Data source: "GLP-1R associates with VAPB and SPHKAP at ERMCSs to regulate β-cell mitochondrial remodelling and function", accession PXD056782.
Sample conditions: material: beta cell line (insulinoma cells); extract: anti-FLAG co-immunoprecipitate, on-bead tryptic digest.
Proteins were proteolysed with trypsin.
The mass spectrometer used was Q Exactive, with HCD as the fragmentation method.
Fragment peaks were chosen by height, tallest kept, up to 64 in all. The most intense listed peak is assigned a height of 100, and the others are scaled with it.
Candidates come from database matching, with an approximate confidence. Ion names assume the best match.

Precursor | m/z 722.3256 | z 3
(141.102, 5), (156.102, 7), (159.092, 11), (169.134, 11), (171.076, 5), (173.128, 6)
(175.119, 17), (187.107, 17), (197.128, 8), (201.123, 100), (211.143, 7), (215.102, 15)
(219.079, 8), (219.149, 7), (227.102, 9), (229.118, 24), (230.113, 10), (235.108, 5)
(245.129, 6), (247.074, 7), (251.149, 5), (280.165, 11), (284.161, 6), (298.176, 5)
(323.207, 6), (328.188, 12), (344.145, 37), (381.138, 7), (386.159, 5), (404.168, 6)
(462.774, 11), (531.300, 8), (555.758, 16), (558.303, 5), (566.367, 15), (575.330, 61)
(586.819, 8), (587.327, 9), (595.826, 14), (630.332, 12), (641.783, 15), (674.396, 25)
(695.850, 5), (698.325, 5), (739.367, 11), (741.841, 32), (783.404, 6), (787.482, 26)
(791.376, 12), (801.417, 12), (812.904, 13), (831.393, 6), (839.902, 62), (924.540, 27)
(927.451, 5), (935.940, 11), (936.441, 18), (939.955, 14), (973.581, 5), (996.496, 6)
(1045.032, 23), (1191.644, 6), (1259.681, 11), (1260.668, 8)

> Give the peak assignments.
175.12 [y1+]; 575.33 [y5+]; 674.40 [y6+]; 787.48 [y7+]; 924.54 [y8+]; 462.77 [y8++]; 531.30 [y9++]; 595.83 [y10++]; 229.12 [b2+]; 344.15 [b3+]; 558.30 [y5-NH3+]; 586.82 [y10-H2O++]; 201.12 [a2+]; 169.13 [internal VP-CO]; 197.13 [internal VP]; 235.11 [internal FS]; 245.13 [internal PF]; 251.15 [internal HL]; 386.16 [internal EHH-H2O]; 404.17 [internal EHH]

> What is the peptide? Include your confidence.
1. DIDM(ox)FSM(ox)CEHHLVPFVGR (prob. 0.99)

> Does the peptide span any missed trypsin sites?
There are none.

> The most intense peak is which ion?
What appears at m/z 201.123 is a2+, namely the first 2 residues (DI), charge 1+, minus CO.